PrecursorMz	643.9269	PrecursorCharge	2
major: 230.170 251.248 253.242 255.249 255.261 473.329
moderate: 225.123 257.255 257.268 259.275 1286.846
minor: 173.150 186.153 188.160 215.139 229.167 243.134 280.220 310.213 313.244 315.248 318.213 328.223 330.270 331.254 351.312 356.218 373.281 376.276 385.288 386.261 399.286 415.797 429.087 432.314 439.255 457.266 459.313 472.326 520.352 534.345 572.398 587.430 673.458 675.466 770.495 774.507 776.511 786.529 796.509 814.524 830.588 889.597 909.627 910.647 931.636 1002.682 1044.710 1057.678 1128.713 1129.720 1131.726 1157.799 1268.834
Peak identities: a2 (215.139) | b2-18 (225.123) | cleaved tag (230.170) | b2 (243.134) | a3 (328.223) | b3 (356.218) | y1 (376.276) | b4-18 (439.255) | b4 (457.266) | y2 (473.329) | int LTK(+229.16) (572.398) | a5 (786.529) | b5-18 (796.509) | b5 (814.524) | y3 (830.588) | y4 (931.636) | y5 (1044.710) | y6 (1157.799) | parent (1286.846)
Candidate: (+42.01)-SLLTK(+229.16)PK(+229.16)
Confidence in the match: near certain
Runners-up: none close
Precursor mass error: +1.3 ppm
Share of listed intensity explained: 36%
Neutral mass: 1285.839 Da
Stretches of unproven order: none

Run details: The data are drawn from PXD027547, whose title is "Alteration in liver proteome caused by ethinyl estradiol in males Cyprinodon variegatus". The biological source of the sample is Cyprinodon variegatus. Experimental condition: run type: fraction series; material: liver; sex: male; TMT mix: 5 ethinyl estradiol 100 ng/L pools and 5 solvent control (DMSO) pools; time: 7 days exposure. Protease: trypsin. MS instrument: LTQ Orbitrap Elite.